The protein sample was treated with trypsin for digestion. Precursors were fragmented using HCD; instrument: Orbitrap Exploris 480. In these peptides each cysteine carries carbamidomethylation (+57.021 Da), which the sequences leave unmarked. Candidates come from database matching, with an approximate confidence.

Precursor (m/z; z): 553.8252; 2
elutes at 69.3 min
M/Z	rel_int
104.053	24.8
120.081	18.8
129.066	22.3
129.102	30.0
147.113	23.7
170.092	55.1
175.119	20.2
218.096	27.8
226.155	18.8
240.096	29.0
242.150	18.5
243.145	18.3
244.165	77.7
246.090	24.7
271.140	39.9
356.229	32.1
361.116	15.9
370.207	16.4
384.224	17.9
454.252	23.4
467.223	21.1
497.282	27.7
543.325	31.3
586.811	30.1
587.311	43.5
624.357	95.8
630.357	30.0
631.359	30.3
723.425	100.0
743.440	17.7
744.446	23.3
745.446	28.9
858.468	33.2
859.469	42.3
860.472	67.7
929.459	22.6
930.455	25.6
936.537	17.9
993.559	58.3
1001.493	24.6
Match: IGGGVVGLHAAR
Confidence: 99%
Chemical formula: C48H83N17O13; Calculated mass: 1105.6356 Da; Intensity explained: 33%; Precursor neutral mass: 1105.636 Da; Peptide ends: one end was not made by the enzyme
Ions assigned: y1+ = 175.119, GGGV internal = 271.140, a5+ = 356.229, b5+ = 384.224, y4+ = 454.252, y11++ = 497.282, y6+ = 624.357, y7+ = 723.425, y10+ = 936.537, y11+ = 993.559